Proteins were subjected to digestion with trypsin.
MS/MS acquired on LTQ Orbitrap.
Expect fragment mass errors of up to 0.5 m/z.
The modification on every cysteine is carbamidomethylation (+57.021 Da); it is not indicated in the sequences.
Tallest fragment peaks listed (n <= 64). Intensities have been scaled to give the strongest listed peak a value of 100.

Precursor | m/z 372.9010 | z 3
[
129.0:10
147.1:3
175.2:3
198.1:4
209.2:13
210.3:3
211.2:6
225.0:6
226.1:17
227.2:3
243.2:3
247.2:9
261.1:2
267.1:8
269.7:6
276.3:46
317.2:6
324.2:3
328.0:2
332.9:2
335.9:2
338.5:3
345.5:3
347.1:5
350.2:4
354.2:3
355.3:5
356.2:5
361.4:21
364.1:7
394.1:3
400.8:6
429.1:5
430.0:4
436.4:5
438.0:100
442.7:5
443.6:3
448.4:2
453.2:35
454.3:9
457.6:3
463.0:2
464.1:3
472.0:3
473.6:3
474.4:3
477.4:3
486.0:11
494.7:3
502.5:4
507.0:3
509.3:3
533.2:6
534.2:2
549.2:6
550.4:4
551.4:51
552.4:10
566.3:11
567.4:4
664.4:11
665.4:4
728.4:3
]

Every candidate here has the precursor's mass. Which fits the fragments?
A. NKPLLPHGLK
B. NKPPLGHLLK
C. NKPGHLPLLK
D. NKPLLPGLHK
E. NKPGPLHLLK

A, NKPLLPHGLK. A count of matched b and y ions gives 14 for A, 7 for B, 8 for C, 12 for D and 7 for E.

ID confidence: almost certain, 99%
Labelled peaks: y_1-H2O 129.0, y_1 147.1, b_2-NH3 226.1, y_5++ 276.3, y_3 317.2, y_8++ 438.0, b_4 453.2, y_4 454.3, b_9++ 486.0, y_5 551.4, y_5 isotope 552.4, b_5 566.3, b_5 isotope 567.4, y_6 664.4, y_6 isotope 665.4